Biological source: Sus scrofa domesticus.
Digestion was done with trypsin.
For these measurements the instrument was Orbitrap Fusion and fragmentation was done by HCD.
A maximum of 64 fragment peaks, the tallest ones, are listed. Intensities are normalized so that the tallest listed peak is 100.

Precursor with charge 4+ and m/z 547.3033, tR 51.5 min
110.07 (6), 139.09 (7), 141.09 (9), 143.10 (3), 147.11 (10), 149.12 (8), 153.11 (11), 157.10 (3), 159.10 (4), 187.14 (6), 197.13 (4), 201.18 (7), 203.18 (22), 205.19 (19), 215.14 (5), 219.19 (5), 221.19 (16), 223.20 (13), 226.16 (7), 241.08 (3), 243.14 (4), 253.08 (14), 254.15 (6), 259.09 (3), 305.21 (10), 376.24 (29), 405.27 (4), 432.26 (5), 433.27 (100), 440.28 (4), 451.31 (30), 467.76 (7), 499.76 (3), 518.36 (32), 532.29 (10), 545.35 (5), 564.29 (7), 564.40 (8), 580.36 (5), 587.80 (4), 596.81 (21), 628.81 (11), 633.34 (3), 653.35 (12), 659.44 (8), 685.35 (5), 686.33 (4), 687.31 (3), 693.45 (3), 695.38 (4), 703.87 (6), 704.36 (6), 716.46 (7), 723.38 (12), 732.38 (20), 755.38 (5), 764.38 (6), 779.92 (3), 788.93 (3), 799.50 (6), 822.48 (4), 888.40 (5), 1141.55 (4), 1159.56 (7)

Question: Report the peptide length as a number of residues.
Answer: It has 14 residues.

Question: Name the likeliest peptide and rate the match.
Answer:
1. [+304.2054]-AGLLGTLEEM[+15.9949]RDEK[+304.2054] - secure, 99%

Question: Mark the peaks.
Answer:
187.14	TL-28 internal
197.13	TL-18 internal
215.14	TL internal
241.08	EE-18 internal
243.14	LE internal
259.09	EE internal
376.24	b1
405.27	a2
433.27	b2
451.31	y1
467.76	y5-64(2+)
499.76	y5(2+)
518.36	a3
532.29	y6-64(2+)
564.29	y6(2+)
580.36	y2
596.81	y7-64(2+)
628.81	y7(2+)
653.35	y8-64(2+)
659.44	b4
685.35	y8(2+)
695.38	y3
716.46	b5
732.38	y10-64(2+)
755.38	y10-18(2+)
764.38	y10(2+)
799.50	b6-18